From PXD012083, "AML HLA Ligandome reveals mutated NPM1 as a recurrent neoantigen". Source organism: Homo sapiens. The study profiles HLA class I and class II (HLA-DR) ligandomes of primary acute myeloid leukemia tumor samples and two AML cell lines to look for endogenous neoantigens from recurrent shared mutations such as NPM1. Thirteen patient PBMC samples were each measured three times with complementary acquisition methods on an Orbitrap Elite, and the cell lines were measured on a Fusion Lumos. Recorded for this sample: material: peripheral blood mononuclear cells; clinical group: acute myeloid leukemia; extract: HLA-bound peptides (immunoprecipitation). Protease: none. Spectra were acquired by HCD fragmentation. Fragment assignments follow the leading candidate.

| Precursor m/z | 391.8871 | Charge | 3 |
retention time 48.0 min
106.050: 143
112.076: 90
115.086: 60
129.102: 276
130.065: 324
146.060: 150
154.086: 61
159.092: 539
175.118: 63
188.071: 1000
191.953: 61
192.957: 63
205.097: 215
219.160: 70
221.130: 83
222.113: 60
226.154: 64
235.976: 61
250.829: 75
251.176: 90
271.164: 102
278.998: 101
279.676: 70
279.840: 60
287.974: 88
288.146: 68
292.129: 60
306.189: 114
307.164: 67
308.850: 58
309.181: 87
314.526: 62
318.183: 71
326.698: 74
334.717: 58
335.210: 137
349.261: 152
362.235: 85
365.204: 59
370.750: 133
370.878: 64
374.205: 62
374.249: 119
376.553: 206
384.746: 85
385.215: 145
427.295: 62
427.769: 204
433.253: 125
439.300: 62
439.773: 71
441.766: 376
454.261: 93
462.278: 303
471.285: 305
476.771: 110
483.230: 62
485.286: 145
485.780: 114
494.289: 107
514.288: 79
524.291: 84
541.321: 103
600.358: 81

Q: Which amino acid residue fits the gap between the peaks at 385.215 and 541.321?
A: Observed 156.106, residue mass 156.101, matched to arginine (R).

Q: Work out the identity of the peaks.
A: immonium W at 159.092; b7++ at 441.766; y1 at 205.097; b3 at 385.215; b8++ at 485.286; b5++ at 335.210; b7-NH3++ at 433.253; b8-NH3++ at 476.771; b4 at 541.321; b4++ at 271.164; b6++ at 384.746; b4-NH3 at 524.291; b5-NH3++ at 326.698; y2 at 292.129

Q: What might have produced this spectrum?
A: RIDRKVNSW, high

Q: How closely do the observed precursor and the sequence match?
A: The theoretical m/z is 391.8878, which gives an error of -1.7 ppm.

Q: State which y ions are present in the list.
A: y1 and y2.

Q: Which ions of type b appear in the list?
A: b3, b4, b5, b6, b7 and b8.

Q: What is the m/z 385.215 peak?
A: At m/z 385.215: b3, corresponding to the first 3 residues (RID), charge 1+.